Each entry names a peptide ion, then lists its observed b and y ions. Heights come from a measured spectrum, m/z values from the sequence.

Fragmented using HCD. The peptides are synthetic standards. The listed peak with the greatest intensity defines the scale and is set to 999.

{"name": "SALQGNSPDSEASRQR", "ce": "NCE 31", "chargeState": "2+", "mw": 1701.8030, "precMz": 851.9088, "mz": [1528.6986, 1400.6400, 1303.5985, 1132.5342, 1045.5021, 870.3952, 833.4224, 808.3928, 772.8742, 716.3322, 658.3155, 652.3029, 623.7922, 617.3478, 571.2834, 566.7707, 523.2547, 457.2405, 400.2191, 303.1775, 272.1605, 175.1190, 159.0764], "intensity": [140, 70, 80, 40, 140, 140, 999, 60, 230, 180, 190, 200, 50, 120, 70, 140, 180, 40, 100, 130, 210, 280, 70], "label": ["b15", "b14", "y12", "y10", "y9", "b9", "y7", "y15²⁺", "y14²⁺", "y13²⁺", "b7", "y12²⁺", "y11²⁺", "y5", "b6", "y10²⁺", "y9²⁺", "b5", "b4", "y2", "b3", "y1", "b2"]}

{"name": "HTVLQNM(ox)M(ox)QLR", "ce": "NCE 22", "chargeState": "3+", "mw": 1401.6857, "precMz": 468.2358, "mz": [1115.4972, 840.4033, 824.3753, 710.3324, 693.3679, 614.7943, 579.3250, 563.2970, 558.2523, 533.2626, 494.2230, 476.7206, 451.2664, 420.7053, 416.2616, 412.6913, 355.6698, 347.1876, 338.1823, 290.1661, 288.2030, 282.1521, 239.1139, 226.1368, 208.6344, 175.1190], "intensity": [19, 96, 461, 442, 442, 38, 615, 960, 77, 38, 173, 115, 999, 538, 634, 519, 538, 192, 442, 211, 365, 77, 269, 58, 19, 596], "label": ["b9", "b7", "y6", "y5", "b6", "b10²⁺", "b5", "y4", "b9²⁺", "y8²⁺", "b8²⁺", "y7²⁺", "b4", "b7²⁺", "y3", "y6²⁺", "y5²⁺", "b6²⁺", "b3", "b5²⁺", "y2", "y4²⁺", "b2", "b4²⁺", "y3²⁺", "y1"]}

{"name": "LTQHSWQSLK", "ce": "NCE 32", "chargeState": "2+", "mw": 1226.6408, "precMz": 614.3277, "mz": [1114.5640, 1081.5425, 1013.5163, 968.4584, 885.4577, 881.4265, 753.3679, 748.3988, 661.3668, 567.2885, 557.7856, 541.2749, 507.2618, 484.7329, 480.2565, 475.2875, 443.2325, 441.2169, 347.2289, 343.1976, 260.1969, 215.1390, 147.1128], "intensity": [105, 53, 245, 140, 964, 123, 88, 999, 350, 123, 648, 35, 140, 53, 158, 175, 508, 35, 386, 53, 210, 193, 543], "label": ["y9", "b9", "y8", "b8", "y7", "b7", "b6", "y6", "y5", "b5", "y9²⁺", "b9²⁺", "y8²⁺", "b8²⁺", "b4", "y4", "y7²⁺", "b7²⁺", "y3", "b3", "y2", "b2", "y1"]}

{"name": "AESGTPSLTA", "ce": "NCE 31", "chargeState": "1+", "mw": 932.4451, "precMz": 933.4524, "mz": [844.4047, 743.3570, 733.3727, 630.2729, 589.3192, 488.2715, 446.1881, 345.1405, 304.1867, 288.1190, 201.0870, 191.1026], "intensity": [40, 60, 40, 40, 50, 999, 150, 30, 100, 40, 70, 80], "label": ["b9", "b8", "y8", "b7", "y6", "y5", "b5", "b4", "y3", "b3", "b2", "y2"]}

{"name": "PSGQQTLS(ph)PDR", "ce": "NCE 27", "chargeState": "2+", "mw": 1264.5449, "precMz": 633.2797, "mz": [1168.4994, 1091.4406, 1081.4674, 879.3608, 768.3287, 712.3624, 667.2811, 599.2784, 554.1970, 498.2307, 387.1987, 370.1721, 242.1135, 185.0921, 175.1190], "intensity": [430, 140, 529, 340, 430, 150, 130, 110, 450, 330, 999, 420, 130, 490, 350], "label": ["y10", "b10", "y9", "b8", "y6", "b7", "y5", "b6", "y4", "b5", "y3", "b4", "b3", "b2", "y1"]}

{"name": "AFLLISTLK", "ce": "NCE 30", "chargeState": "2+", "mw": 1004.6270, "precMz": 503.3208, "mz": [934.5972, 787.5287, 674.4447, 561.3607, 448.2766, 445.2809, 394.2680, 361.2445, 332.1969, 260.1969, 219.1128, 147.1128], "intensity": [40, 999, 839, 599, 250, 50, 30, 80, 270, 50, 669, 40], "label": ["y8", "y7", "y6", "y5", "y4", "b4", "y7²⁺", "y3", "b3", "y2", "b2", "y1"]}

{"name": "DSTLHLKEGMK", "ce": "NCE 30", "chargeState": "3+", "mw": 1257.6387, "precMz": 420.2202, "mz": [955.5394, 842.4553, 705.3964, 592.3123, 572.3132, 528.7972, 478.2733, 464.2173, 421.7313, 353.2018, 335.1747, 296.6598, 278.1533, 203.0663, 147.1128], "intensity": [10, 230, 430, 280, 290, 440, 410, 220, 999, 90, 220, 40, 50, 180, 310], "label": ["y8", "y7", "y6", "y5", "y10²⁺", "y9²⁺", "y8²⁺", "y4", "y7²⁺", "y6²⁺", "y3", "y5²⁺", "y2", "b2", "y1"]}

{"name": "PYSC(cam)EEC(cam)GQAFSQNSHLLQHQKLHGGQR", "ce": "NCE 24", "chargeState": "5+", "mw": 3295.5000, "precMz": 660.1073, "mz": [1182.4191, 1111.3820, 1093.5699, 1058.0514, 984.5172, 983.3234, 941.0012, 926.3019, 876.9719, 844.4193, 819.9504, 795.4584, 791.0757, 776.4344, 772.0686, 766.2712, 729.3824, 707.9049, 705.7034, 667.3634, 656.6805, 651.3629, 637.2286, 627.6699, 594.8209, 584.9836, 554.2794, 546.9694, 530.7916, 508.1860, 462.2621, 417.2205, 348.1554, 261.1234], "intensity": [40, 40, 10, 20, 40, 50, 30, 130, 30, 100, 20, 20, 290, 20, 110, 260, 999, 30, 899, 20, 509, 20, 170, 50, 20, 30, 30, 20, 20, 80, 20, 10, 30, 30], "label": ["b10", "b9", "y19²⁺", "y18²⁺", "y17²⁺", "b8", "y16²⁺", "b7", "y15²⁺", "y22³⁺", "y14²⁺", "y7", "y21³⁺", "y13²⁺", "y20³⁺", "b6", "y19³⁺", "y12²⁺", "y18³⁺", "y6", "y17³⁺", "y11²⁺", "b5", "y16³⁺", "y10²⁺", "y15³⁺", "y5", "y14³⁺", "y9²⁺", "b4", "y8²⁺", "y4", "b3", "b2"]}

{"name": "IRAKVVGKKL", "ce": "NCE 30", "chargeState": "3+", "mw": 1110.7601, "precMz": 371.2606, "mz": [852.5778, 724.4828, 667.4614, 643.4501, 568.3929, 544.3817, 499.8453, 490.8400, 469.3245, 445.3133, 426.7925, 341.2296, 334.2343, 284.7001, 272.6945, 270.1924, 260.1969, 235.1659, 132.1019], "intensity": [140, 80, 80, 60, 280, 310, 869, 200, 999, 450, 300, 60, 130, 500, 140, 80, 410, 120, 130], "label": ["b8", "b7", "b6", "y6", "b5", "y5", "y9²⁺", "b9²⁺", "b4", "y4", "b8²⁺", "b3", "b6²⁺", "b5²⁺", "y5²⁺", "b2", "y2", "b4²⁺", "y1"]}